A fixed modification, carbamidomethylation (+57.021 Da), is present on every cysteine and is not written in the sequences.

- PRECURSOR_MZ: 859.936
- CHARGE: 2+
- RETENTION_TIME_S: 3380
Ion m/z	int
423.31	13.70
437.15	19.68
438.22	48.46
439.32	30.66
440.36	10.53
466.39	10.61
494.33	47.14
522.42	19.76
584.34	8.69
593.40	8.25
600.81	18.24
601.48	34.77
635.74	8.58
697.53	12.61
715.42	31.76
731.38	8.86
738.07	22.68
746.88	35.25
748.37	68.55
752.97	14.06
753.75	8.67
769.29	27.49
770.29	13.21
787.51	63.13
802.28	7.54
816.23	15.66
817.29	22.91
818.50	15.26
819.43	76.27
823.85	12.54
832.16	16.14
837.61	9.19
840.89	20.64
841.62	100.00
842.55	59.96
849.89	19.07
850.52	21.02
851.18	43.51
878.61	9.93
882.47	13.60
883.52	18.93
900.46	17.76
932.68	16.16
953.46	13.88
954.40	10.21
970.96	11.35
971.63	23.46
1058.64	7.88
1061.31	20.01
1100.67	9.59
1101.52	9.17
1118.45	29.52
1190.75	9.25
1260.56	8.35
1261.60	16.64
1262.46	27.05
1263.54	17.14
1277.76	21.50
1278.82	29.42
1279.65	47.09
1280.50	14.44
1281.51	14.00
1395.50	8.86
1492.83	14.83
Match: LITNSEEIAFYNGNK[+6.0201] (99%)
Elemental formula: C70[13C]6H117N19O26
Calculated monoisotopic mass: 1717.8618 Da
Protein: ATP-binding cassette sub-family D member 3 (Abcd3, P55096)
Protein positions: 272-286
Observed mass: 1717.857 Da
Stretches of unproven order: T3-N4, N12-K15
Peak assignments: [(438.22, "y4"), (584.34, "y5-NH3"), (601.48, "y5"), (731.38, "y6-NH3"), (746.88, "y13++"), (748.37, "y6"), (769.29, "b7-H2O"), (770.29, "b7-H2O isotope"), (787.51, "b7"), (802.28, "y7-NH3"), (819.43, "y7"), (851.18, "p-H2O++"), (882.47, "b8-H2O"), (883.52, "b8-NH3"), (900.46, "b8"), (932.68, "y8"), (953.46, "b9-H2O"), (954.40, "b9-H2O isotope"), (971.63, "b9"), (1061.31, "y9"), (1100.67, "b10-H2O"), (1118.45, "b10"), (1190.75, "y10"), (1260.56, "y11-NH3"), (1277.76, "y11"), (1492.83, "y13")]

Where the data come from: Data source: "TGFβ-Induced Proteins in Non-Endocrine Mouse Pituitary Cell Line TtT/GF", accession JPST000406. Taxon: Mus musculus. Recorded for this sample: strain: TtT/GF; material: cultured cells; silac mix: vehicle (light) and SB431542 TGFβ receptor I inhibitor (heavy); fraction: fraction 4. The protease here was trypsin. MS/MS acquired on LTQ Orbitrap. The fragment scans are low resolution (about ±0.5 m/z).